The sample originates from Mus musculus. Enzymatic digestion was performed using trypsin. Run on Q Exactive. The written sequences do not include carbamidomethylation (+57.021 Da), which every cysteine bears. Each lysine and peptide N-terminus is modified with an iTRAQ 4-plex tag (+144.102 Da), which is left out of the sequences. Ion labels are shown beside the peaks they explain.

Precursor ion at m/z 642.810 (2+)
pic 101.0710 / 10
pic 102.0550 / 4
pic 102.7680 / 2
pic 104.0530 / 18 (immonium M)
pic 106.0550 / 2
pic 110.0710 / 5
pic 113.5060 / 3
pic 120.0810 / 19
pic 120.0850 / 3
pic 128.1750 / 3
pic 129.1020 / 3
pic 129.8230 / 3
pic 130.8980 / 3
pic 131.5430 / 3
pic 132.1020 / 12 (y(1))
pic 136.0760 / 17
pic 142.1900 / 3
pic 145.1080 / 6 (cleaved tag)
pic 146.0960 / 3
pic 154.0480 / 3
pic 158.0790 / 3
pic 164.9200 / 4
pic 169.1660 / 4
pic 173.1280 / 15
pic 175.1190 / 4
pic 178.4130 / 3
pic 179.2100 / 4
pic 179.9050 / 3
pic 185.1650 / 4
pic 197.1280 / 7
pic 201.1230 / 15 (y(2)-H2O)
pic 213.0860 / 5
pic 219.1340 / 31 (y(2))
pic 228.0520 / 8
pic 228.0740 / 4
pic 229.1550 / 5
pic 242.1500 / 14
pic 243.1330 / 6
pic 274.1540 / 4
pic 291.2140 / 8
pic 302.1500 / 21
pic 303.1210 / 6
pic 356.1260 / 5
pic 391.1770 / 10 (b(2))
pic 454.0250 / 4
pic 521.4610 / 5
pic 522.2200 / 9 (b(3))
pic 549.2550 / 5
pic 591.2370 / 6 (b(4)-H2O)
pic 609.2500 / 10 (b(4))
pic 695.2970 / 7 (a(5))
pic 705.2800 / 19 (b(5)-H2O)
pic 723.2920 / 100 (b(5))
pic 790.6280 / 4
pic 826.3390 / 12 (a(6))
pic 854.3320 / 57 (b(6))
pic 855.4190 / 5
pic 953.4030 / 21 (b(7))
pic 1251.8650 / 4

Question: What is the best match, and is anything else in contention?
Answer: {"MDMSNMVLSL": 0.99}

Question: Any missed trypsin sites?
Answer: Zero missed sites.

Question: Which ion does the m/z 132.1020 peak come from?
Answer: At m/z 132.1020 the ion is y(1), which denotes the last residue (L), charge 1+.

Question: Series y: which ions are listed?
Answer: y1 and y2.